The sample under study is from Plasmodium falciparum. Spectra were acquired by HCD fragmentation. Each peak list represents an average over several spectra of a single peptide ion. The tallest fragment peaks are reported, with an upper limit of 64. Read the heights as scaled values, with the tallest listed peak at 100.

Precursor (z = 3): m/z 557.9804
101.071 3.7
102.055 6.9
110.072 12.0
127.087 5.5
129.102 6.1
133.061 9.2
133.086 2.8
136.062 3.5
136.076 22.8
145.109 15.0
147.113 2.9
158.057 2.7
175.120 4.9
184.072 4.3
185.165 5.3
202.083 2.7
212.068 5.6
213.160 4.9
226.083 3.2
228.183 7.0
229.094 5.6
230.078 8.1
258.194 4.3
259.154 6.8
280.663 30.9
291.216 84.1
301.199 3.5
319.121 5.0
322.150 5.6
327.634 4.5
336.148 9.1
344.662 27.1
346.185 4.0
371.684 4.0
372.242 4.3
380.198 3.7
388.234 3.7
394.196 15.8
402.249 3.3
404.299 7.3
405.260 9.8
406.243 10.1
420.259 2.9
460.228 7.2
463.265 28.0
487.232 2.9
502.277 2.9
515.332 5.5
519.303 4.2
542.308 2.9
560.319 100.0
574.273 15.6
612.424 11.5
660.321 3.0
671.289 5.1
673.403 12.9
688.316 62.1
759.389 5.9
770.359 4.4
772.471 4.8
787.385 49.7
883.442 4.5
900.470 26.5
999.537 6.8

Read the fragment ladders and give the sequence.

Given a precursor m/z of 557.9804 and a charge of 3+, the neutral mass equals 1670.919 Da.

The y series goes from the C-terminus, and its starting value is water plus a proton (19.018):
y1 291.216: +272.198 = K(+144.10)
y2 406.243: +115.027 = D
y3 463.265: +57.022 = G
y4 560.319: +97.054 = P
y5 673.403: +113.084 = L/I
y6 772.471: +99.068 = V
The gap from the last y ion to the whole peptide (MH+) is 899.46, which corresponds to a gap that this step does not resolve

With a proton (1.007) as the starting point, the b ladder from the N-terminus reads:
b2 346.185: +345.178 = a gap consistent with N + S, after taking off the terminal +144.10
b3 460.228: +114.043 = N
b4 574.273: +114.045 = N
b5 688.316: +114.043 = N
b6 787.385: +99.069 = V
b7 900.470: +113.085 = L/I
b8 999.537: +99.067 = V

These singly charged ions give only part of the sequence: [gap 345.178]NNNVLVLPGDK[+144.1021]. L is written for L/I.

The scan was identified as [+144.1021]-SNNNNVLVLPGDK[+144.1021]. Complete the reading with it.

[+144.1021]-SN accounts for the 345.178 gap (calc. 345.177).
The peptide's calculated mass is 1670.920 Da.

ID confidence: confident, 99%
Matched peaks:
ion	m/z
cleaved tag	145.109
internal-VL-CO	185.165
internal-VL	213.160
internal-NN	229.094
y4^2	280.663
y1	291.216
b2	346.185
y2-H2O	388.234
y2	406.243
b3	460.228
y3	463.265
y4-H2O	542.308
y4	560.319
b4	574.273
a5	660.321
b5-NH3	671.289
y5	673.403
b5	688.316
a6	759.389
b6-NH3	770.359
y6	772.471
b6	787.385
b7-NH3	883.442
b7	900.470
b8	999.537